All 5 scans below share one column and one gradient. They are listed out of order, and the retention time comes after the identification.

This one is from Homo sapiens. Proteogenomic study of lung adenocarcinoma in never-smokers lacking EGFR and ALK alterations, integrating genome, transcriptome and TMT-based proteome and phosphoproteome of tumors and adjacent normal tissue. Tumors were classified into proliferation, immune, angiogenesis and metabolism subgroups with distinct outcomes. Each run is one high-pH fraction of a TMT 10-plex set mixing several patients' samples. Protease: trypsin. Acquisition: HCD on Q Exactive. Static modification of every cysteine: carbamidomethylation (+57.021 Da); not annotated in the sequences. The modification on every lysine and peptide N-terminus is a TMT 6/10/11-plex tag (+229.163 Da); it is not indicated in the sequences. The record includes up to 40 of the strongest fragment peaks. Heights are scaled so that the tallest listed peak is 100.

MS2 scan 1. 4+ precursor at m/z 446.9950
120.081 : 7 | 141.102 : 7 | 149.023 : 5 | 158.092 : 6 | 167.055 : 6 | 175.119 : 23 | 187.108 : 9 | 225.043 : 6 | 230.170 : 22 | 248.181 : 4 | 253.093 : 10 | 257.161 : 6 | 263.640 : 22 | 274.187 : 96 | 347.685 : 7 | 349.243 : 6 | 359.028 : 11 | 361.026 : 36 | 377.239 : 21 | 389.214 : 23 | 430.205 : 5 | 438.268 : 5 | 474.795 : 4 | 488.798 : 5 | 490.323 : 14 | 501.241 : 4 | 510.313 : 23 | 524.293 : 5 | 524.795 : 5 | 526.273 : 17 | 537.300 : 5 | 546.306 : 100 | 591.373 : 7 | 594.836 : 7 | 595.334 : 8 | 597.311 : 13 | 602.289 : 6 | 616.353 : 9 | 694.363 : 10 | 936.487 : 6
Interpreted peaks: 120.081 Imm-F, 158.092 y1-NH3+, 175.119 y1+, 230.170 intact tag, 253.093 int(HD), 257.161 y2-NH3+, 263.640 y4++, 274.187 y2+, 347.685 y6++, 349.243 a1+, 377.239 b1+, 389.214 y3+, 430.205 int(GRTD), 438.268 b6++, 490.323 b2+, 526.273 y4+, 537.300 b8-H2O++, 546.306 b8++, 591.373 b3+, 594.836 b9++, 595.334 b9++ iso1, 597.311 y5+, 694.363 y6+
Suggested sequence: FLTAGRTDPAHDVR - 99%
Elution time: 104.3 minutes

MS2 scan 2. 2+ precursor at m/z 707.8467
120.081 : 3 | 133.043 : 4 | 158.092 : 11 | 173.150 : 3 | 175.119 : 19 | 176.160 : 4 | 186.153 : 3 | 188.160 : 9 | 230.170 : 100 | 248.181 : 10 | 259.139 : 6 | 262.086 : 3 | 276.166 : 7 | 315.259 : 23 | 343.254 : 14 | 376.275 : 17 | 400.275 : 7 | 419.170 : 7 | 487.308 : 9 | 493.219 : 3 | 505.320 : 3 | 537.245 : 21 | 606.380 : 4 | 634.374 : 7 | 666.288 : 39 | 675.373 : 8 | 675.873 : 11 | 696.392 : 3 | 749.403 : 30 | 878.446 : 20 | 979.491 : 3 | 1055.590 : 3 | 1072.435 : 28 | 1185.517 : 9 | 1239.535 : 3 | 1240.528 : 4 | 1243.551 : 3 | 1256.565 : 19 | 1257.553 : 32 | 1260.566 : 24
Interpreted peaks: 120.081 Imm-F, 133.043 Imm-C(cam), 158.092 y1-NH3+, 175.119 y1+, 230.170 intact tag, 259.139 y2-NH3+, 262.086 int(TC), 276.166 y2+, 315.259 a1+, 343.254 b1+, 400.275 b2+, 419.170 y3-NH3+, 487.308 b3+, 537.245 y4+, 606.380 a4+, 634.374 b4+, 666.288 y5+, 749.403 b5+, 878.446 b6+, 979.491 b7+, 1072.435 y9+
Suggested sequence: IGSFDETCTR - 99%
Elution time: 122.0 minutes

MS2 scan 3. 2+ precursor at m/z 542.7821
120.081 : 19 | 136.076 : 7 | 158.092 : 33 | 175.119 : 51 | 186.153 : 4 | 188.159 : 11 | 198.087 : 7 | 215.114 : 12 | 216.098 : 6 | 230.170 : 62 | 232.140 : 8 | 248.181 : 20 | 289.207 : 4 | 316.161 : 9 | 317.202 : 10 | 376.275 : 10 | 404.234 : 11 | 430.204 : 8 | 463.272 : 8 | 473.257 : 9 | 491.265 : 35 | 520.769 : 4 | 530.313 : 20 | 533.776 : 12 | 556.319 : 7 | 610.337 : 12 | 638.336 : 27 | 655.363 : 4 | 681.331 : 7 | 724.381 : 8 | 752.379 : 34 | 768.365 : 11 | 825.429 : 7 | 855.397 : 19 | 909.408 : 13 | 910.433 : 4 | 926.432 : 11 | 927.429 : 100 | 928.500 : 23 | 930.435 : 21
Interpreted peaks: 120.081 Imm-F, 158.092 y1-NH3+, 175.119 y1+, 198.087 int(NT-H2O), 215.114 y2-NH3+, 216.098 int(NT), 230.170 intact tag, 232.140 y2+, 289.207 a1+, 316.161 y3-NH3+, 317.202 b1+, 404.234 b2+, 430.204 y4-NH3+, 463.272 a3+, 473.257 b3-H2O+, 491.265 b3+, 533.776 precursor-H2O++, 610.337 a4+, 638.336 b4+, 681.331 y6+, 724.381 a5+, 752.379 b5+, 768.365 y7+
Suggested sequence: SSSFNTGR - 99%
Elution time: 83.1 minutes

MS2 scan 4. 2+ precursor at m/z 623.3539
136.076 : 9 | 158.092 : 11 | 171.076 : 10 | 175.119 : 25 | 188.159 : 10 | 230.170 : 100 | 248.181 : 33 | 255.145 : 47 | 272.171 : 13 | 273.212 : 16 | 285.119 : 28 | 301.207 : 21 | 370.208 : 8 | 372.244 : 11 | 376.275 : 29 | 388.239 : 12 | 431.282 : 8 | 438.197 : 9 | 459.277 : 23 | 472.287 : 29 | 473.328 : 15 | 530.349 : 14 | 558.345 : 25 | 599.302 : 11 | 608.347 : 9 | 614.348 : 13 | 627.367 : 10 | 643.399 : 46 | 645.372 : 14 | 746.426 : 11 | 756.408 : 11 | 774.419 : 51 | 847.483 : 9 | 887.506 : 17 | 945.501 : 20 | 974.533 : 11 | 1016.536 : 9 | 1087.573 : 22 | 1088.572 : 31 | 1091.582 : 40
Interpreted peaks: 158.092 y1-NH3+, 175.119 y1+, 230.170 intact tag, 255.145 y2-NH3+, 272.171 y2+, 273.212 a1+, 301.207 b1+, 388.239 b2+, 431.282 a3+, 459.277 b3+, 472.287 y4+, 530.349 a4+, 558.345 b4+, 614.348 precursor-H2O++, 627.367 b5-H2O+, 645.372 b5+, 746.426 a6+, 756.408 b6-H2O+, 774.419 b6+, 887.506 b7+, 945.501 y9+, 974.533 b8+
Suggested sequence: ASAVSELSPR - 99%
Elution time: 111.5 minutes

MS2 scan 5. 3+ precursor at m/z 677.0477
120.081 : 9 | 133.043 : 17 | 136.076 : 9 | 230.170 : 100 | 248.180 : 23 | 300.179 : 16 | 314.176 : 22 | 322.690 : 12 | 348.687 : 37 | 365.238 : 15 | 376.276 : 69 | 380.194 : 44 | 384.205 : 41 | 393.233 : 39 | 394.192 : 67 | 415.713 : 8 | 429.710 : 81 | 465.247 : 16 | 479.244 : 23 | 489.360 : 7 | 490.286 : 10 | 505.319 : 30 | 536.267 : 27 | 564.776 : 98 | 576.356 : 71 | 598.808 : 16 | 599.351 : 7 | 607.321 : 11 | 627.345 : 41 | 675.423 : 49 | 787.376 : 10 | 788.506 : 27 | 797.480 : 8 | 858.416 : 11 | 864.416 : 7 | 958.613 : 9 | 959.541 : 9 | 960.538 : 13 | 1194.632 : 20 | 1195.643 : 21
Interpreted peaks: 133.043 Imm-C(cam), 136.076 Imm-Y, 230.170 intact tag, 314.176 b3++, 365.238 a1+, 376.276 y1+, 393.233 b1+, 394.192 b4++, 429.710 b5++, 479.244 b6++, 490.286 b2+, 505.319 y2+, 536.267 b7++, 564.776 b8++, 576.356 y3+, 599.351 a3+, 627.345 b3+, 675.423 y4+, 787.376 b4+, 788.506 y5+, 858.416 b5+, 958.613 y7+
Suggested sequence: YPHCAVNGLLVAEK - 99%
Elution time: 136.1 minutes